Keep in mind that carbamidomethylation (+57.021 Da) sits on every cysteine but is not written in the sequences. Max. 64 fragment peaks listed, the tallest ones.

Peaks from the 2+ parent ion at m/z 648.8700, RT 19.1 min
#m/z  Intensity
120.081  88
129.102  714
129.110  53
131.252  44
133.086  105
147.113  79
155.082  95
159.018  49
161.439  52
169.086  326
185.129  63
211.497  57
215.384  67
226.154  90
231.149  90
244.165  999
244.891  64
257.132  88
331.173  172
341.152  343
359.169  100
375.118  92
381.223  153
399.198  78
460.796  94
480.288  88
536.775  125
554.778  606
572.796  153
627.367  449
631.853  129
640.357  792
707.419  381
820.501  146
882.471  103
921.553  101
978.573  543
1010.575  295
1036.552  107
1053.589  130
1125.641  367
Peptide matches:
* [Carbamyl]-KFGTINIVHPK (90%)
Modified residues: carbamylation on the N-terminus
Formula: C60H97N17O15
Share of listed intensity explained: 56%
From protein: Phosphoserine aminotransferase (PSAT1, Q9Y617)
Residues: 117-127
Precursor neutral mass: 1295.725 Da
Marked peaks:
147.11  y(1)
244.17  y(2)
381.22  y(3)
480.29  y(4)
707.42  y(6)
820.50  y(7)
921.55  y(8)
978.57  y(9)
1125.64  y(10)
1053.59  b(9)
129.10  y(1)-18
226.15  y(2)-18
359.17  b(3)-17
1036.55  b(9)-17
640.36  precursor-17(2+)
120.08  imm. F

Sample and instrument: This sample is of Homo sapiens origin. Recorded for this sample: run type: fraction series; strain: HEK293; material: cells; fraction: 24. Digestion was done with trypsin. The data were collected using HCD fragmentation.